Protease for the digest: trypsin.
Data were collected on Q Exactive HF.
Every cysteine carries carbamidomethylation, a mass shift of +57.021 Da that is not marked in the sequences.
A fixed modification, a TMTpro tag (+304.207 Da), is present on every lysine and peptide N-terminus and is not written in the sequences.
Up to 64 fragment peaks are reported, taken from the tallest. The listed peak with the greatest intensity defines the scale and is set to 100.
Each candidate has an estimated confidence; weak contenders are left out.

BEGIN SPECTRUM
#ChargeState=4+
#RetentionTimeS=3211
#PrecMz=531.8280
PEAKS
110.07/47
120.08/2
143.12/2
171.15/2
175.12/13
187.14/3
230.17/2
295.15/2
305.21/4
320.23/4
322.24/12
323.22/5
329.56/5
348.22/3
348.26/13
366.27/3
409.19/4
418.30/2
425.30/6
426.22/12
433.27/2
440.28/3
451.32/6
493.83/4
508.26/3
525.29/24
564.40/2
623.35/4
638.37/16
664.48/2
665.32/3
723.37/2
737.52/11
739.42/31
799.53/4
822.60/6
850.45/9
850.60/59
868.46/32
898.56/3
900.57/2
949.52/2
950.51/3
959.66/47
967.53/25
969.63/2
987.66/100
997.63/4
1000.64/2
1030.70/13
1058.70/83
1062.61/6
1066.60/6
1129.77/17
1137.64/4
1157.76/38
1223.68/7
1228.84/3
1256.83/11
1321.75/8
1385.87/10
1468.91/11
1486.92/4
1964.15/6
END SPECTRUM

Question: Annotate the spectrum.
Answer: 175.12 [y1 +R] | 426.22 [y3 +NH] | 525.29 [y4 +V] | 638.37 [y5 +L] | 739.42 [y6 +T] | 868.46 [y7 +E] | 967.53 [y8 +V] | 1066.60 [y9 +V] | 1137.64 [y10 +A] | 737.52 [b1 +K] | 850.60 [b2 +L] | 987.66 [b3 +H] | 1058.70 [b4 +A] | 1157.76 [b5 +V] | 1256.83 [b6 +V] | 1385.87 [b7 +E] | 1486.92 [b8 +T] | 295.15 [y2-NH3] | 409.19 [y3-NH3] | 508.26 [y4-NH3] | 850.45 [y7-H2O] | 949.52 [y8-H2O] | 950.51 [y8-NH3] | 1468.91 [b8-H2O] | 822.60 [a2] | 959.66 [a3] | 1030.70 [a4] | 1129.77 [a5] | 1228.84 [a6] | 110.07 [imm. H] | 305.21 [tag ion]

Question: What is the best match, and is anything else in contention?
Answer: KLHAVVETLVNHR
How sure: almost certain

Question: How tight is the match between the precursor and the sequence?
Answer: Referenced to the computed m/z of 531.8279, the error is +0.2 ppm.

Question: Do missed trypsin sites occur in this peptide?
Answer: The missed-cleavage count is 1, with no cut after K1.